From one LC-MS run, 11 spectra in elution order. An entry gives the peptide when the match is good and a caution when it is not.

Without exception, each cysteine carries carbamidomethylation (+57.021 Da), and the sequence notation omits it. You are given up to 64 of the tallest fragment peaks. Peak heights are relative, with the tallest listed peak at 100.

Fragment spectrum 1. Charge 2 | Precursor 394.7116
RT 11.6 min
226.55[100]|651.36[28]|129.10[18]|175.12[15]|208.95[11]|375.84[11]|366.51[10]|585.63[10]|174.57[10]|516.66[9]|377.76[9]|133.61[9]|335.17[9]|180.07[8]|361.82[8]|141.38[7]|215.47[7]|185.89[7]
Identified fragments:
mz,ion
175.12,y1
Peptide candidates: {"KAGWNGR": "low, 45%", "something else": "low, 55%"}
Observed mass: 787.409 Da

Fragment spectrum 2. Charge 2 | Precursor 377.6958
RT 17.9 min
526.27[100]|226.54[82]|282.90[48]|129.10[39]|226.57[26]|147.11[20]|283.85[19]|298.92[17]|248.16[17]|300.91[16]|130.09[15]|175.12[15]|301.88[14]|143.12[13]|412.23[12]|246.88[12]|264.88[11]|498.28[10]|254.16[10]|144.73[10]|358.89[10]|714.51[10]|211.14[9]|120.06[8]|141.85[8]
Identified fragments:
mz,ion
526.27,y5
129.10,y1-H2O
147.11,y1
130.09,y1-NH3
412.23,y3
Peptide candidates: {"DLGGQHK": "very low, 35%", "something else": "medium, 65%"}
Observed mass: 753.377 Da

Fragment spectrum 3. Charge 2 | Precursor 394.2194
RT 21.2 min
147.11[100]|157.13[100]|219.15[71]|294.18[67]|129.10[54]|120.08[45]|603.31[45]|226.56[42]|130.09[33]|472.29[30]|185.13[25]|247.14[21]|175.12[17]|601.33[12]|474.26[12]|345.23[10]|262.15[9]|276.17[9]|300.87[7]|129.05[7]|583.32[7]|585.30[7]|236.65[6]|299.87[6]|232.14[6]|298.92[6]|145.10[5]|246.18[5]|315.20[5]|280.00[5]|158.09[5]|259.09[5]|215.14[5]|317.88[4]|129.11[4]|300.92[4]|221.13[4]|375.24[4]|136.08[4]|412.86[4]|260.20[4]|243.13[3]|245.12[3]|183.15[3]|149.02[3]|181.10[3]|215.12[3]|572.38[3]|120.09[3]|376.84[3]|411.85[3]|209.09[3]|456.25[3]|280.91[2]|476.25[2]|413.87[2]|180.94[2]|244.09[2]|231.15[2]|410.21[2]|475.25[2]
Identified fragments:
mz,ion
157.13,a2
603.31,y5
185.13,b2
175.12,y1
474.26,y4
345.23,y3
585.30,y5-H2O
232.14,y2
158.09,y1-NH3
129.11,immonium R
215.12,y2-NH3
456.25,y4-H2O
Peptide candidates: {"AIEEIGR": "fairly high, 85%", "something else": "very low, 15%"}
Calculated mass: 786.4236 Da; Observed mass: 786.424 Da

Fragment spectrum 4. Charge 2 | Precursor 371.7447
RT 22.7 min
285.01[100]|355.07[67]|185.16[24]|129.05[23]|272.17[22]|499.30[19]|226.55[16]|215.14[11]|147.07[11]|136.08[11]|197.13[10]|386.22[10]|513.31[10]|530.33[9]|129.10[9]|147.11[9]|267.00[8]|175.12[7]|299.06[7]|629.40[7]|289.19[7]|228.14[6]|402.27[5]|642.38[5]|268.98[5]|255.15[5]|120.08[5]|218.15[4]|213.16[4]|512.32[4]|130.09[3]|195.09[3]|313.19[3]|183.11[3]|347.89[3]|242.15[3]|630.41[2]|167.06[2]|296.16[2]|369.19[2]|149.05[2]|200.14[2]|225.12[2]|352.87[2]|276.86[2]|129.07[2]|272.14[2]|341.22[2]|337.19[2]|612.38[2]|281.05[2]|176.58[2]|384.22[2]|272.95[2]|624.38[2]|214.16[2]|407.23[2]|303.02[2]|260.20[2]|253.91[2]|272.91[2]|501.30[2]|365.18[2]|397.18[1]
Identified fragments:
mz,ion
185.16,a2
513.31,y5-NH3
530.33,y5
129.10,y1-H2O
147.11,y1
629.40,y6
289.19,y3
402.27,y4
218.15,y2
213.16,b2
130.09,y1-NH3
200.14,y2-H2O
341.22,b3
612.38,y6-NH3
Peptide candidates: {"LVQLAAK": "fairly high, 95%"}
Calculated mass: 741.4749 Da; Observed mass: 741.475 Da

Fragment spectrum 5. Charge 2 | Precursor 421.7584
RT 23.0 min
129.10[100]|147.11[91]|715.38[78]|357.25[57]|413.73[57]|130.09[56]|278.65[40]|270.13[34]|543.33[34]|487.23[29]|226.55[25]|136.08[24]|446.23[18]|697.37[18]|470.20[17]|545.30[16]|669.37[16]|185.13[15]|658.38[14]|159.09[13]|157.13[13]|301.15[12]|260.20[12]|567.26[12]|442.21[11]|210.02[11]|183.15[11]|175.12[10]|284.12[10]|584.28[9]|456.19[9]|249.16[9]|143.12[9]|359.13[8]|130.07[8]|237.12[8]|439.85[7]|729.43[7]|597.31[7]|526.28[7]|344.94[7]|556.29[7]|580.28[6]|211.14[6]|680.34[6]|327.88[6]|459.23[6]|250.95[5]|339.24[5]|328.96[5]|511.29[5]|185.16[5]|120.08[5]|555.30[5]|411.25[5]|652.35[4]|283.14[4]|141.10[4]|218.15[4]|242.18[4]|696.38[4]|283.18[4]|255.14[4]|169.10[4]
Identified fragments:
mz,ion
129.10,y1-H2O
147.11,y1
130.09,y1-NH3
446.23,y5
545.30,y6
185.13,b2
157.13,a2
729.43,y8
218.15,y2
Peptide candidates: {"IAIVGGNAK": "fairly high, 90%"}
Calculated mass: 841.5022 Da; Observed mass: 841.502 Da
Likely also present: KGDWPLK, charge 2, m/z 422.24; its peaks: y2 260.20, b3 301.15, y3 357.25, b4 487.23, y4 543.33, b5 584.28, y6 715.38

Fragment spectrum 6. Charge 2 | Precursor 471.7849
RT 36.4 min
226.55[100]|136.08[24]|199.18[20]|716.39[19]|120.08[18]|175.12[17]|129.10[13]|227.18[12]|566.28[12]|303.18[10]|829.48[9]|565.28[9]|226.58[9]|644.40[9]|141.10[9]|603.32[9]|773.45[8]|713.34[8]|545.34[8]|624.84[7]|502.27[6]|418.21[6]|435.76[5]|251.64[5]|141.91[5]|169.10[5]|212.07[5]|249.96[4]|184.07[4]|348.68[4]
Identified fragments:
mz,ion
199.18,a2
716.39,y6
175.12,y1
227.18,b2
829.48,y7
603.32,y5
502.27,y4
251.64,y4^2
Peptide candidates: {"ILLTPTER": "fairly high, 95%"}
Calculated mass: 941.5546 Da; Observed mass: 941.555 Da

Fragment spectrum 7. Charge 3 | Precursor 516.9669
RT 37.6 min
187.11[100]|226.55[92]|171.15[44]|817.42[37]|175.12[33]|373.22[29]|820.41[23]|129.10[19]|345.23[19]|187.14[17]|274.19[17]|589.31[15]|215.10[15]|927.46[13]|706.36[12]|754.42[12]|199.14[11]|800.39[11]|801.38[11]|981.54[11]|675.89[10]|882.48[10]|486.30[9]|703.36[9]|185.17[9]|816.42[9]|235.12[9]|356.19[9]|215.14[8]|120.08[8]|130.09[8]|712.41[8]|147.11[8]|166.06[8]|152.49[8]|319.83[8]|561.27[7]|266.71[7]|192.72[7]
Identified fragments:
mz,ion
171.15,a2
129.10,y1-H2O
754.42,y7
199.14,b2
981.54,y9
675.89,y13^2
882.48,y8
130.09,y1-NH3
147.11,y1
Peptide candidates: {"VVLANAVQHVGQSVK": "fairly high, 90%"}
Calculated mass: 1547.8784 Da; Observed mass: 1547.879 Da

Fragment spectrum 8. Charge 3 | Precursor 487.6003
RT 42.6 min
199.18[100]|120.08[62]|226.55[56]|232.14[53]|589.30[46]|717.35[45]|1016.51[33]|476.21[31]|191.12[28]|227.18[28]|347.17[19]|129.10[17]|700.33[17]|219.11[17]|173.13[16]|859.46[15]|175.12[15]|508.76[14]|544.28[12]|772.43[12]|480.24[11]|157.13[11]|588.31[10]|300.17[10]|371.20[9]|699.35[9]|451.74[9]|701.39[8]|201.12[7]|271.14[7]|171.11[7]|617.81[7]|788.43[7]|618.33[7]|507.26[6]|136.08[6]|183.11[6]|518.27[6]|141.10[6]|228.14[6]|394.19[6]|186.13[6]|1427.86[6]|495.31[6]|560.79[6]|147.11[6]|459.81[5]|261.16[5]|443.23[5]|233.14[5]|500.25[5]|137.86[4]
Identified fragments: none
Peptide candidates: none found
Observed mass: 1459.779 Da

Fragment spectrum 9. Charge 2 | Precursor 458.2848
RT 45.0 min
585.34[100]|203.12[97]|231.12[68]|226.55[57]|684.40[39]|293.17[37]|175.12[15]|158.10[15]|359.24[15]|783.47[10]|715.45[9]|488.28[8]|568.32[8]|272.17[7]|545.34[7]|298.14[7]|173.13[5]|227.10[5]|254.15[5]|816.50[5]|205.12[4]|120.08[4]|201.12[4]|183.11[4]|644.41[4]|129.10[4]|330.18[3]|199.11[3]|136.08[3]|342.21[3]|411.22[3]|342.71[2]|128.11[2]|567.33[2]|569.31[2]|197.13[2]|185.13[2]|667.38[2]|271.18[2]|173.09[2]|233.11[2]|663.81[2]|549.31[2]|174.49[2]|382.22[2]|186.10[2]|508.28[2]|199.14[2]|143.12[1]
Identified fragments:
mz,ion
175.12,y1
715.45,y7
545.34,y5
173.13,a2
254.15,b3-H2O
816.50,y8
201.12,b2
183.11,b2-H2O
644.41,y6
Peptide candidates: {"VTAVSLIGR": "fairly high, 85%", "something else": "very low, 15%"}
Calculated mass: 914.5549 Da; Observed mass: 914.555 Da
Likely also present: MVVPEALR, charge 2, m/z 457.76; its peaks: b2 231.12, b3 330.18, y3 359.24, y4 488.28, y5 585.34, y6 684.40, y7 783.47

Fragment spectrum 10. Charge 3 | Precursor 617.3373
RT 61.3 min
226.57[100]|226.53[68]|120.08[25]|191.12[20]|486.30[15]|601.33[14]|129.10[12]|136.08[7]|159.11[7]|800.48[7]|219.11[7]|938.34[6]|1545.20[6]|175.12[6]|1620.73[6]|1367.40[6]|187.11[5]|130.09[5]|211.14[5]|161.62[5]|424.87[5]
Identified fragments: none
Peptide candidates: unassigned
Observed mass: 1848.990 Da

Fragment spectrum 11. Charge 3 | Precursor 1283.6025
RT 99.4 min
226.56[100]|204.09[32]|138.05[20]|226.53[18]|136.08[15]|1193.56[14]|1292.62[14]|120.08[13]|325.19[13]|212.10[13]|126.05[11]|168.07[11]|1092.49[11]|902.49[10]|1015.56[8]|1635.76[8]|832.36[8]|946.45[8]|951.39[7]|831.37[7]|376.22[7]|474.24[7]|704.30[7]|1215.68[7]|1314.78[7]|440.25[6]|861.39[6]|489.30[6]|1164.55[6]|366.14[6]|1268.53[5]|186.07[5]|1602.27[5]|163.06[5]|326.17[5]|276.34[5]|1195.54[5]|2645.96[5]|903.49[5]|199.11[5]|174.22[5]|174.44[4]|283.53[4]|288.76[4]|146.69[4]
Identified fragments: none
Peptide candidates: unassigned
Observed mass: 3847.786 Da

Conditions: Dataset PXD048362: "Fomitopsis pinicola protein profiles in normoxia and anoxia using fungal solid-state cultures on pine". The sample was sourced from Fomitopsis pinicola. Peptides were produced with trypsin as the protease. The instrument was Orbitrap Exploris 480.